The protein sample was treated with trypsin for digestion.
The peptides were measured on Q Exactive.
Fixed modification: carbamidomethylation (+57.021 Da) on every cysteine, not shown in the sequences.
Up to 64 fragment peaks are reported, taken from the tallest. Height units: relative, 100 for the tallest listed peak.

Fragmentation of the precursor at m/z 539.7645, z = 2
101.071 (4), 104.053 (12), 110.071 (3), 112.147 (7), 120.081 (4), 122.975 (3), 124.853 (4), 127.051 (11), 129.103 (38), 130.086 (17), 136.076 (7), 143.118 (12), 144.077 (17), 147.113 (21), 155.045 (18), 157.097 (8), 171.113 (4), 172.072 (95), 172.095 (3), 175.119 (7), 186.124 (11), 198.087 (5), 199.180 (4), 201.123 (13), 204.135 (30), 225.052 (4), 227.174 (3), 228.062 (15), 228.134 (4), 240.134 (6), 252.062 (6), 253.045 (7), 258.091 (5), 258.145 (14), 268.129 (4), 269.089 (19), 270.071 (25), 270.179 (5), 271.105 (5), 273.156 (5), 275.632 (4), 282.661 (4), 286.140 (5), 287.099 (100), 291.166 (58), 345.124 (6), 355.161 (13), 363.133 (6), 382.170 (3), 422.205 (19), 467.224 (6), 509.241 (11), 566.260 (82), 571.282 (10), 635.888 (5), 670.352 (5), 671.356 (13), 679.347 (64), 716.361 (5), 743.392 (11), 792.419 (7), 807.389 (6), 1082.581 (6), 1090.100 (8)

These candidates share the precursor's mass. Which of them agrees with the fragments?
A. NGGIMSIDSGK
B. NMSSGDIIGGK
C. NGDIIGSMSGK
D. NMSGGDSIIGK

Result: C, NGDIIGSMSGK. The number of matched b and y ions is 4 for A, 2 for B, 10 for C and 2 for D.

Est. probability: 99%
Peaks accounted for: 104.053 = M immonium | 129.103 = y1-H2O | 130.086 = y1-NH3 | 143.118 = internal IG-CO | 144.077 = a2 | 147.113 = y1 | 155.045 = b2-NH3 | 171.113 = internal IG | 172.072 = b2 | 186.124 = y2-H2O | 199.180 = internal II-CO | 204.135 = y2 | 227.174 = internal II | 240.134 = internal IGS-H2O | 258.145 = internal IGS | 269.089 = b3-H2O | 270.071 = b3-NH3 | 273.156 = y3-H2O | 286.140 = internal GDI | 287.099 = b3 | 291.166 = y3 | 363.133 = internal GSMS | 382.170 = b4-H2O | 422.205 = y4 | 509.241 = y5 | 566.260 = y6 | 679.347 = y7 | 792.419 = y8